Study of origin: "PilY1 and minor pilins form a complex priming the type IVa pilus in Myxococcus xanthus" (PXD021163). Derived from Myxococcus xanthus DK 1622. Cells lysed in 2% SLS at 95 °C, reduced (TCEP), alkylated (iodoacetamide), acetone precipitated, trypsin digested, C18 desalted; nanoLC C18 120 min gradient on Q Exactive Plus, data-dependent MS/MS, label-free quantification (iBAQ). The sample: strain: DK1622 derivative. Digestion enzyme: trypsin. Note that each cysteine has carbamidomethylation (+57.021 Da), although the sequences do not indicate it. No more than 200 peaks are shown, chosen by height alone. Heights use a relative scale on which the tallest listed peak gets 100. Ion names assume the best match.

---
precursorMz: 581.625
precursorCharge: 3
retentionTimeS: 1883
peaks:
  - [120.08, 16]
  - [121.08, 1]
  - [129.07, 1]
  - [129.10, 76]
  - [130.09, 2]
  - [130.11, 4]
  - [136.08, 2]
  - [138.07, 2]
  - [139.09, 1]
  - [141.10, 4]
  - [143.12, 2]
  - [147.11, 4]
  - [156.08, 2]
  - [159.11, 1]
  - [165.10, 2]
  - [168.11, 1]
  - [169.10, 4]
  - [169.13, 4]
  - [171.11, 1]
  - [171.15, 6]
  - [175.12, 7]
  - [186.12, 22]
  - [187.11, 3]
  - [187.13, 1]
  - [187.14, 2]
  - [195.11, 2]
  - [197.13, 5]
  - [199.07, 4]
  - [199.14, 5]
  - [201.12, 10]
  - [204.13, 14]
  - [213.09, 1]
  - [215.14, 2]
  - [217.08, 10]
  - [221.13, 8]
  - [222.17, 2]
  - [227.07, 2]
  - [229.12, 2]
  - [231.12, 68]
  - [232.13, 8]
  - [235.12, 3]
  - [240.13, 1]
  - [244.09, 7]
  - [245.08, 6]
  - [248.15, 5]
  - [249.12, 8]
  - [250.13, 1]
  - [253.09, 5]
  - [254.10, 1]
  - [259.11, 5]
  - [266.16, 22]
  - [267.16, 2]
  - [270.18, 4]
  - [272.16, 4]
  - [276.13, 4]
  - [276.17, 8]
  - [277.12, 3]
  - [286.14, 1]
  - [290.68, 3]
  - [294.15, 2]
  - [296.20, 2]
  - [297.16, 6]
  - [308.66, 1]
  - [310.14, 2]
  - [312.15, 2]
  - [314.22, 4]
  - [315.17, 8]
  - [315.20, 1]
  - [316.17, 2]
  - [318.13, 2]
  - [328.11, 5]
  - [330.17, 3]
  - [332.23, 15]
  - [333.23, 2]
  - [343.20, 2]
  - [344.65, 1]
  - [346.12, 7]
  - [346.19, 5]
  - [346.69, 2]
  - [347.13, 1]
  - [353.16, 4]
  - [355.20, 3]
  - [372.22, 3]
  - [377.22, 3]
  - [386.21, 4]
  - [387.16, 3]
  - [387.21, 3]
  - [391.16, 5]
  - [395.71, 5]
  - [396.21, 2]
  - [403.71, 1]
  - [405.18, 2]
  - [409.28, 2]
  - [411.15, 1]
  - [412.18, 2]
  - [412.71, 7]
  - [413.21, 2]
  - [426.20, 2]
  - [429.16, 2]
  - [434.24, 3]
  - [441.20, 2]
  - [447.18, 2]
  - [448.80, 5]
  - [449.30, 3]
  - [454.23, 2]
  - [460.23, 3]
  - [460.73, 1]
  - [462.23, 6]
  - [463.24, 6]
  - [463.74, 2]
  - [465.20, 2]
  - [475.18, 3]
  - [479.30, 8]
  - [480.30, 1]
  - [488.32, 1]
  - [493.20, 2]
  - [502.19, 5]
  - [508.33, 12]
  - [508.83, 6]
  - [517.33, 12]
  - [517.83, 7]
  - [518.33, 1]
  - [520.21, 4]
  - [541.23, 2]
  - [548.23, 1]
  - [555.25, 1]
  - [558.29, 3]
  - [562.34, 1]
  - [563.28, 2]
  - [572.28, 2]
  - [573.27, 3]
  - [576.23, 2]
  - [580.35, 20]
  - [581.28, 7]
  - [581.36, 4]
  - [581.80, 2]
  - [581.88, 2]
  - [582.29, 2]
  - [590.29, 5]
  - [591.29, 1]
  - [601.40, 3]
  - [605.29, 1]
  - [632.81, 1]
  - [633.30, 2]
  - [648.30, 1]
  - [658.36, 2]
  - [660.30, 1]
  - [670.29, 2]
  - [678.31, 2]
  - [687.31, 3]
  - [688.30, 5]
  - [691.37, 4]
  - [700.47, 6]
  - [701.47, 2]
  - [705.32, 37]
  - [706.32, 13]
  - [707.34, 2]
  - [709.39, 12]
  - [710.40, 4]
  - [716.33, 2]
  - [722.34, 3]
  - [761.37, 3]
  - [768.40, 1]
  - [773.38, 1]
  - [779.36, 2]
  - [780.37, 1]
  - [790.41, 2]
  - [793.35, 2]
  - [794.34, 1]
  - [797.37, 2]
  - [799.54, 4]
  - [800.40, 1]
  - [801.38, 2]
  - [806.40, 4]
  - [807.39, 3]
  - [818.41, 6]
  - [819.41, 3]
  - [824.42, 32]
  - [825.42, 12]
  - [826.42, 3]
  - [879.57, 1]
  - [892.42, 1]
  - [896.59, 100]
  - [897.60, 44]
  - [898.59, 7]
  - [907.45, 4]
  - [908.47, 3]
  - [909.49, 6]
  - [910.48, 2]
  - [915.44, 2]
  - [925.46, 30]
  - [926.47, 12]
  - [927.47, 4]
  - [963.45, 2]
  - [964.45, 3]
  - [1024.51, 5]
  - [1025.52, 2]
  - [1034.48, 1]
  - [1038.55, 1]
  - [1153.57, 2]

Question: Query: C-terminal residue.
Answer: That is lysine (K).

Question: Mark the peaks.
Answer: F immonium at 120.08 | F immonium isotope at 121.08 | y1-H2O at 129.10 | y1-NH3 at 130.09 | y1-H2O isotope at 130.11 | y1 at 147.11 | b2-H2O at 168.11 | b2-NH3 at 169.10 | b2 at 186.12 | y2-NH3 at 187.11 | b2 isotope at 187.13 | y2 at 204.13 | y5++ at 290.68 | b3-H2O at 297.16 | int(DIT-H2O) at 312.15 | y3-H2O at 314.22 | b3 at 315.17 | y3-NH3 at 315.20 | b3 isotope at 316.17 | int(TN[Deamidated]E-H2O) at 328.11 | int(DIT) at 330.17 | y3 at 332.23 | y3 isotope at 333.23 | b6-NH3++ at 344.65 | int(TN[Deamidated]E) at 346.12 | y6-H2O++ at 346.19 | y6-H2O++ isotope at 346.69 | int(TN[Deamidated]E) isotope at 347.13 | b6++ at 353.16 | y6++ at 355.20 | int(TFK) at 377.22 | int(EFQ-H2O) at 387.16 | int(FQD) at 391.16 | y7-H2O++ at 403.71 | int(EFQ) at 405.18 | y7++ at 412.71 | y7++ isotope at 413.21 | a4 at 434.24 | y8-H2O++ at 454.23 | b8++ at 460.23 | b8++ isotope at 460.73 | b4 at 462.23 | y8++ at 463.24 | y8++ isotope at 463.74 | int(N[Deamidated]ETF) at 493.20 | int(EFQD) at 520.21 | y5-H2O at 562.34 | b5-H2O at 572.28 | b5-NH3 at 573.27 | b5 at 590.29 | b5 isotope at 591.29 | y11-NH3++ at 632.81 | b6-H2O at 687.31 | b6-NH3 at 688.30 | y6-H2O at 691.37 | b6 at 705.32 | b6 isotope at 706.32 | y6 at 709.39 | y6 isotope at 710.40 | b13-H2O++ at 761.37 | a7 at 790.41 | b7-NH3 at 801.38 | y7-H2O at 806.40 | y7-NH3 at 807.39 | b7 at 818.41 | b7 isotope at 819.41 | y7 at 824.42 | y7 isotope at 825.42 | y7 2nd isotope at 826.42 | y8-H2O at 907.45 | y8 at 925.46 | y8 isotope at 926.47 | y8 2nd isotope at 927.47 | b9 at 1034.48 | y9 at 1038.55 | y10 at 1153.57

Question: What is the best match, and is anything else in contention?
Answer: GKEFQDITN[Deamidated]ETFKGK (prob. 99%)

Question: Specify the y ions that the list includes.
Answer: y1, y2, y3, y5, y6, y7, y8, y9 and y10.

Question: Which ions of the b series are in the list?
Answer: b2, b3, b4, b5, b6, b7, b8 and b9.